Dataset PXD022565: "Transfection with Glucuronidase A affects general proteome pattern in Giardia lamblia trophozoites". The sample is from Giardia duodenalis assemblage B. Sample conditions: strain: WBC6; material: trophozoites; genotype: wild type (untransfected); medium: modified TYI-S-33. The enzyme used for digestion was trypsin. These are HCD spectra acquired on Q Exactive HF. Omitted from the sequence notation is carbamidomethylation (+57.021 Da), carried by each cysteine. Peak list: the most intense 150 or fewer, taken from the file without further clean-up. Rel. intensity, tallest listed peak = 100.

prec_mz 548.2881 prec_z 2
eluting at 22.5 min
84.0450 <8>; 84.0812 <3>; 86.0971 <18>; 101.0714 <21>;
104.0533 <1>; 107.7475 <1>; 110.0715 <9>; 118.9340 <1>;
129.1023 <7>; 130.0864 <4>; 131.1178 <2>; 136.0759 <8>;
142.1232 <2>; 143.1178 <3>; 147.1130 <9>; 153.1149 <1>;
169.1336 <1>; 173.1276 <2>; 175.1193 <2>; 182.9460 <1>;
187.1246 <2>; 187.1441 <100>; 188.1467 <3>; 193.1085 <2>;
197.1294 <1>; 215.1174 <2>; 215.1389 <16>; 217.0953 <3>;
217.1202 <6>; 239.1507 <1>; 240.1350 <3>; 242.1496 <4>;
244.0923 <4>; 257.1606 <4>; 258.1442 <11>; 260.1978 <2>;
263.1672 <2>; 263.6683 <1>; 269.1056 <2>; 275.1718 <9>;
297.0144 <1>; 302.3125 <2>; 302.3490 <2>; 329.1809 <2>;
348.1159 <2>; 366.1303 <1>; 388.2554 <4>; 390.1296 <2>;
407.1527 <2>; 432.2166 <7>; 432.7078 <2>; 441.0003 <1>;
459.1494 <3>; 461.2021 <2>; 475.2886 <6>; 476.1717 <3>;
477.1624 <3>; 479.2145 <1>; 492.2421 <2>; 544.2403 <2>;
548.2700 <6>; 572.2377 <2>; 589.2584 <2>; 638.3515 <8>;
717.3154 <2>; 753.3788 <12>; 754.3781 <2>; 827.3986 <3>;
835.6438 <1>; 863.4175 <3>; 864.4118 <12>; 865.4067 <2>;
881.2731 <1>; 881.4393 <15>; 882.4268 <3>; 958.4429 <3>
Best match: TLQDYSIQK
Confidence: 0.99
Precursor mass error: +0.8 ppm
Matched intensity: 74%
Bonds covered: 7 of 8
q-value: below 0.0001
From protein: Ubiquitin (QR46_2668, A0A132NTC6)
Taxon: Giardia duodenalis
Residues whose order the peaks leave open: T1-L2
Assigned peaks: 147.1130 y1, 275.1718 y2, 388.2554 y3, 475.2886 y4, 638.3515 y5, 753.3788 y6, 881.4393 y7, 215.1389 b2, 129.1023 y1-H2O, 130.0864 y1-NH3, 257.1606 y2-H2O, 258.1442 y2-NH3, 864.4118 y7-NH3, 432.2166 y7-H2O 2+, 432.7078 y7-NH3 2+, 197.1294 b2-H2O, 187.1441 a2, 242.1496 internal-LQ, 244.0923 internal-QD, 329.1809 internal-SIQ, 366.1303 internal-DYS, 479.2145 internal-DYSI, 492.2421 internal-YSIQ, 84.0450 imm. Q-NH3, 84.0812 imm. K-NH3, 86.0971 imm. L/I, 101.0714 imm. Q, 136.0759 imm. Y, 188.1467 a2 M+1, 754.3781 y6 M+1